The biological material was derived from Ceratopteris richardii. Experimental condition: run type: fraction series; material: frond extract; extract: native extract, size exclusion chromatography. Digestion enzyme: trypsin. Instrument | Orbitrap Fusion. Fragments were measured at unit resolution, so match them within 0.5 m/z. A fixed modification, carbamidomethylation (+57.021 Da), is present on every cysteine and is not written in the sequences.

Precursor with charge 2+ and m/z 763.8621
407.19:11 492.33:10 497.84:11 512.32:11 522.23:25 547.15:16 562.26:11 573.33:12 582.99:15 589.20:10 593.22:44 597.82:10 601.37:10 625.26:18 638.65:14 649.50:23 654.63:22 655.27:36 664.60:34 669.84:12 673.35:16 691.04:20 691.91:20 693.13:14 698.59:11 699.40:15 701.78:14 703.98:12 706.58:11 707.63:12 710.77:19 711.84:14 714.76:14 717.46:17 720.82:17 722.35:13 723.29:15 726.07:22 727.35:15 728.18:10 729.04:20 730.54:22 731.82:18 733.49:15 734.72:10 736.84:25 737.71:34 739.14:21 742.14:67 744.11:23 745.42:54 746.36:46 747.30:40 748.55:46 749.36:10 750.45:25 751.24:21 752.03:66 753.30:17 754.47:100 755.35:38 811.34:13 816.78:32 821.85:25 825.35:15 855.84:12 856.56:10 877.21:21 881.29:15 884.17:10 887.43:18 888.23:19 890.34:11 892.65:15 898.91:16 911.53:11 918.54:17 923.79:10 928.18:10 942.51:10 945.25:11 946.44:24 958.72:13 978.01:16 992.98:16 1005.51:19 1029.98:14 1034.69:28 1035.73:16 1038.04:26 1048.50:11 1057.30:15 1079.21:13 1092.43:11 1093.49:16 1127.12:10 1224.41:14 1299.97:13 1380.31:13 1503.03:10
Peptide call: LSSFSQNAVADMEK
Est. probability: 0.99
Mods: none
Calculated mass: 1525.7083 Da
Bonds covered: 4 of 13
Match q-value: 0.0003
Protein's organism: Ceratopteris richardii
Annotated peaks:
  754.47 p-18(2+)
  593.22 y5
  522.23 y4 or b5
  877.21 y8
  1005.51 y9 or b10
  407.19 y3
  1092.43 y10